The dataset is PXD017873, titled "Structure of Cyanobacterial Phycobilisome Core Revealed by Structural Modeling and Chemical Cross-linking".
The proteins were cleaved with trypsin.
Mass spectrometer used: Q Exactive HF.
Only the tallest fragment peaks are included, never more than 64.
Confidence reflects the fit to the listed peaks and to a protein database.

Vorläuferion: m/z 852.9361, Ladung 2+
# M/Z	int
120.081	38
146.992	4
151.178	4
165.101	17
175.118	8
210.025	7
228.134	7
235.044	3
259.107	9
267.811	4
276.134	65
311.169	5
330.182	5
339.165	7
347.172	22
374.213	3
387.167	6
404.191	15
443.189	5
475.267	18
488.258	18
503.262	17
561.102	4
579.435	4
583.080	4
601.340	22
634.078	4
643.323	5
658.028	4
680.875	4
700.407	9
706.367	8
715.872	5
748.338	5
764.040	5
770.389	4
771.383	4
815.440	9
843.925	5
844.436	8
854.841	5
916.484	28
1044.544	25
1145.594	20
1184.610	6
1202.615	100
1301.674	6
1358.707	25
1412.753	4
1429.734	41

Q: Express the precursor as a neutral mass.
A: Neutral mass = 2 × (m/z − 1.00728) = 1703.858 Da.

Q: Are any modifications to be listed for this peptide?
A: No modifications to list.

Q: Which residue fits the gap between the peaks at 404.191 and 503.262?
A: Between the peaks lies a gap of 99.071, matching valine (V), for which the residue mass is 99.068.

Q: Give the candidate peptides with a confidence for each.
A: FQAGVGTQTDVINAQR (confidence 99%)

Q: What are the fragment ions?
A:
m/z 1202.615: y11
m/z 276.134: b2
m/z 1429.734: y14
m/z 120.081: imm F
m/z 916.484: y8
m/z 1358.707: y13
m/z 1044.544: y9
m/z 601.340: y5
m/z 347.172: b3
m/z 1145.594: y10
m/z 488.258: y4
m/z 475.267: a5
m/z 503.262: b5
m/z 404.191: b4
m/z 815.440: y7
m/z 259.107: b2-NH3
m/z 700.407: y6
m/z 175.118: y1
m/z 844.436: precursor-NH3²⁺
m/z 706.367: y14-H2O²⁺
m/z 228.134: IN internal
m/z 387.167: b4-NH3
m/z 1184.610: y11-H2O
m/z 1301.674: y12
m/z 643.323: b7-H2O
m/z 843.925: precursor-H2O²⁺
m/z 770.389: y15-H2O²⁺
m/z 771.383: b8-H2O
m/z 374.213: y3

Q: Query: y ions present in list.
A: y1, y3, y4, y5, y6, y7, y8, y9, y10, y11, y12, y13 and y14.